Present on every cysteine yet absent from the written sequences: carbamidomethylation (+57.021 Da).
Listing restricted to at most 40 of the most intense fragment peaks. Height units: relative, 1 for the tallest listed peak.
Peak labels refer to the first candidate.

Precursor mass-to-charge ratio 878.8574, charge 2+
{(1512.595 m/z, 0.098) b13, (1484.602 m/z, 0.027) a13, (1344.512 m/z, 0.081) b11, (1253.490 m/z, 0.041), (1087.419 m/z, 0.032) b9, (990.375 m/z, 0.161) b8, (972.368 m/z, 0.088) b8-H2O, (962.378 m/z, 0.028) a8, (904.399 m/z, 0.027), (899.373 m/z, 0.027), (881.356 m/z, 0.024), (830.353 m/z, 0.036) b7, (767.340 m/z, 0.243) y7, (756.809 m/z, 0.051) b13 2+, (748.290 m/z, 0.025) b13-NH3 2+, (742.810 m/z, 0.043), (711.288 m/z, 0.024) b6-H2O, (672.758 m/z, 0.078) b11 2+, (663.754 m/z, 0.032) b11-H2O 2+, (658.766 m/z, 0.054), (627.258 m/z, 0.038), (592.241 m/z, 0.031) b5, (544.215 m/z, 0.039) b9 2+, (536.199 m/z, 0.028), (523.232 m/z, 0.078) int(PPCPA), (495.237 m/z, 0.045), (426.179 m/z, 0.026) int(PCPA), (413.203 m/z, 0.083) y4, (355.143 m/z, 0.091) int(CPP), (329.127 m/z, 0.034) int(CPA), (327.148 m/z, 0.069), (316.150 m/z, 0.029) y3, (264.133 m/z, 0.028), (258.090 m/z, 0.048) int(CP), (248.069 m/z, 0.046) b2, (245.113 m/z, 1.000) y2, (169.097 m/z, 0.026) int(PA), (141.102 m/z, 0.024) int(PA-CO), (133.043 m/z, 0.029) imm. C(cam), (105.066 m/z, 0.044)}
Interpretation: SCDKTHTCPPCPAPE
How sure: 99%
Modifications: only the fixed ones; Elemental formula: C70H109N21O26S3; Precursor error: -0.7 ppm; Intensity explained: 85%; Bonds covered: 8 of 14; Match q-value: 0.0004; Neutral mass: 1755.700 Da; Peptide ends: one end was not made by the enzyme; Order not shown by the fragments: S1-C2, D3-T5, H6-T7, P10-C11, P14-E15

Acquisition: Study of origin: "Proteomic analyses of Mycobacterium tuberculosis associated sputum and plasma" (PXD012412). Species listed for the study: Mycobacterium tuberculosis and Homo sapiens. The sample: extract: FASP tryptic digest. Proteins were cut into peptides with trypsin. Instrument used: Q Exactive. Fragmentation used: HCD.